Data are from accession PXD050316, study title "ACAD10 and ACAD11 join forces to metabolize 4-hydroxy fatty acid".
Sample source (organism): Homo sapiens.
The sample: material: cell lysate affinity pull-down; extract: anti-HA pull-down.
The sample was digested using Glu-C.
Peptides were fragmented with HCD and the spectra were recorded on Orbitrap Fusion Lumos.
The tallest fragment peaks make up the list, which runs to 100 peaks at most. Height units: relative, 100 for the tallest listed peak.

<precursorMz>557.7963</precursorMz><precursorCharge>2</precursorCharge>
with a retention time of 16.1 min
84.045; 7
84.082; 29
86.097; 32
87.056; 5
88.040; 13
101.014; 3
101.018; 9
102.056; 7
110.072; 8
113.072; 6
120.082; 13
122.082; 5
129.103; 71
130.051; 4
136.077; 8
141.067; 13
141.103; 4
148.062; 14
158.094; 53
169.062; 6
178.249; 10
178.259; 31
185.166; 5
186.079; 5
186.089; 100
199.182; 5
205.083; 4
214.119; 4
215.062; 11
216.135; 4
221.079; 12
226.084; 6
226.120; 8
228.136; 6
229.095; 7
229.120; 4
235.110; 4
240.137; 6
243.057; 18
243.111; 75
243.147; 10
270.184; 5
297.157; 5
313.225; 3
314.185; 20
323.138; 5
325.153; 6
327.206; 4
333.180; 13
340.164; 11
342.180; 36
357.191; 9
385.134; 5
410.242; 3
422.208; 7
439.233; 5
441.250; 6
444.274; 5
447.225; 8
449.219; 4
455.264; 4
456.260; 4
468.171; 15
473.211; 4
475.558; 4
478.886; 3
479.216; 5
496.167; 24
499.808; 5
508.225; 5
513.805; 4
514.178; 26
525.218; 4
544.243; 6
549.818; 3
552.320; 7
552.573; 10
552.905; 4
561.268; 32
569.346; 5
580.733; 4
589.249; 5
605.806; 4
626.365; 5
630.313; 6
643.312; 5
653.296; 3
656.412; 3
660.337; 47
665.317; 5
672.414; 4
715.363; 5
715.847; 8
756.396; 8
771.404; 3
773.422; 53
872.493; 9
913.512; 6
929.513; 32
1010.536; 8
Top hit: NAGVIVNNKGE
Reliability: 0.99
Mods: none
Calculated mass: 1113.5778 Da
Intensity explained: 56%
Species: Homo sapiens
Measured neutral mass: 1113.578 Da
Cleavage: one end was not made by the enzyme
Order not shown by the fragments: N1-A2
Peak identities:
* 84.05 = immonium E-H2O
* 84.08 = immonium K-NH3
* 86.10 = immonium L/I
* 87.06 = a1
* 102.06 = immonium E
* 130.05 = y1-H2O
* 148.06 = y1
* 158.09 = a2
* 169.06 = b2-NH3
* 186.09 = b2
* 205.08 = y2
* 214.12 = internal VN
* 226.08 = b3-NH3
* 228.14 = internal AGV
* 229.10 = internal NN
* 243.11 = b3
* 243.15 = internal NK
* 270.18 = internal GVI
* 314.19 = a4
* 325.15 = b4-NH3
* 327.21 = internal IVN
* 333.18 = y3
* 342.18 = b4
* 357.19 = internal NNK
* 441.25 = internal IVNN
* 447.23 = y4
* 455.26 = b5
* 456.26 = internal VNNK
* 544.24 = y5-NH3
* 561.27 = y5
* 643.31 = y6-NH3
* 660.34 = y6
* 756.40 = y7-NH3
* 773.42 = y7
* 872.49 = y8
* 929.51 = y9